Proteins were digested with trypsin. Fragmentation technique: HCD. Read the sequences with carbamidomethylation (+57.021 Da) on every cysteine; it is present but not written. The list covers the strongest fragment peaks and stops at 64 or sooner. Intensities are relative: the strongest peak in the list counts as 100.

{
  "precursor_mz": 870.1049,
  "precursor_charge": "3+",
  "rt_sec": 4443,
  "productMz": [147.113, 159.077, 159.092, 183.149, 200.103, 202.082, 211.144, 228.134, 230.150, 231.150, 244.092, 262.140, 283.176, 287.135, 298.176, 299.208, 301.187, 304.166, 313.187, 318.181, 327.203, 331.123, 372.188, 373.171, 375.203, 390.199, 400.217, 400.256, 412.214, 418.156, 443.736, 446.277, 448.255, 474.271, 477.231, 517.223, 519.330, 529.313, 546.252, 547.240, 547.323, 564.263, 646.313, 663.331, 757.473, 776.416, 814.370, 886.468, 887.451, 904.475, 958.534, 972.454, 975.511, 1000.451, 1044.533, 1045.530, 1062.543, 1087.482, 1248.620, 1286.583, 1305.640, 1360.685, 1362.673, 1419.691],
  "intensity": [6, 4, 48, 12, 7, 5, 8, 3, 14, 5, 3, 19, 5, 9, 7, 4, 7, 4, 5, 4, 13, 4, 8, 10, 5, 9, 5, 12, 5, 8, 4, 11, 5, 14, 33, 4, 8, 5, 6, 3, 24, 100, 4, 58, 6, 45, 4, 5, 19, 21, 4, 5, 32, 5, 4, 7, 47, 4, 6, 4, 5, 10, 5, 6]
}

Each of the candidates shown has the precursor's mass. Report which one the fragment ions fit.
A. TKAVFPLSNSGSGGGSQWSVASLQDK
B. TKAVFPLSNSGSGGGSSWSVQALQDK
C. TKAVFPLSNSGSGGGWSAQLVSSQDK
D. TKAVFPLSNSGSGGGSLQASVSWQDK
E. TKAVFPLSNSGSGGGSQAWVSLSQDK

Candidate C. b and y ion matches: 14 for A, 14 for B, 20 for C, 14 for D and 16 for E.

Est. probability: 99%
Explained peaks:
y1: 147.113
internal SA: 159.077
imm W: 159.092
internal PL-CO: 183.149
internal AQ: 200.103
internal SN: 202.082
internal PL: 211.144
b2: 230.150
internal QD: 244.092
y2: 262.140
b3-H2O: 283.176
internal SAQ: 287.135
internal PLS: 298.176
internal KAV: 299.208
b3: 301.187
internal AQL: 313.187
internal AVF: 318.181
internal SQD: 331.123
y3-H2O: 372.188
y3-NH3: 373.171
y3: 390.199
internal SAQL: 400.217
b4: 400.256
internal SSQD: 418.156
y8-H2O++: 443.736
internal KAVF: 446.277
y4: 477.231
a5: 519.330
b5-H2O: 529.313
y5-H2O: 546.252
y5-NH3: 547.240
b5: 547.323
y5: 564.263
y6: 663.331
y7: 776.416
y8-H2O: 886.468
y8-NH3: 887.451
y8: 904.475
b9: 958.534
y9: 975.511
y10-H2O: 1044.533
y10: 1062.543
y11: 1248.620
y12: 1305.640
b15: 1360.685
y13: 1362.673
y14: 1419.691